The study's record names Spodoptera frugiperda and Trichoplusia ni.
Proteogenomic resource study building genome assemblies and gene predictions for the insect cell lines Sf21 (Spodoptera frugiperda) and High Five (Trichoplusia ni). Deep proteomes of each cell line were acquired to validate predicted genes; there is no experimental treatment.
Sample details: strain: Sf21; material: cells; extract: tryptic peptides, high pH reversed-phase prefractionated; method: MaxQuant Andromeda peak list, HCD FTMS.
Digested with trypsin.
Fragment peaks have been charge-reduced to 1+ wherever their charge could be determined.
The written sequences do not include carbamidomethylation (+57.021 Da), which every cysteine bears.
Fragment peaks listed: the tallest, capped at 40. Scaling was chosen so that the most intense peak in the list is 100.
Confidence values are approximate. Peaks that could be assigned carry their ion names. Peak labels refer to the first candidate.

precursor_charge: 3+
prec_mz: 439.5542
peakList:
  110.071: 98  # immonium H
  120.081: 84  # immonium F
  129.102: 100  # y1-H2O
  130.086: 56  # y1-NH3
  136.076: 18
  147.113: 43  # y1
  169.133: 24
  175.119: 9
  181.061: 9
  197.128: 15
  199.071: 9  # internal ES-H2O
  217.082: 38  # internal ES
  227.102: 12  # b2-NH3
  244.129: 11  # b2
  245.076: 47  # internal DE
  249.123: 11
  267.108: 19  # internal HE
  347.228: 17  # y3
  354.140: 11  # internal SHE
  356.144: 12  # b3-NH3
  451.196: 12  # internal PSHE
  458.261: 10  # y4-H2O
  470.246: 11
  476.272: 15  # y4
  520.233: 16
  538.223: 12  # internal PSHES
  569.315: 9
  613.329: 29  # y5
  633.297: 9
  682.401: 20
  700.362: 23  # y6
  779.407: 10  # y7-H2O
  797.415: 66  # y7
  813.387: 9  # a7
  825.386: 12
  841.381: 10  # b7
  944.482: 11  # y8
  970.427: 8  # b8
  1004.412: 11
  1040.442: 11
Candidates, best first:
1) KDEFPSHESLK - 99%
Formula: C58H89N15O20; Matched intensity: 81%; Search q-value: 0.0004; Neutral mass: 1315.641 Da; Residues whose order the peaks leave open: K1-D2, S9-L10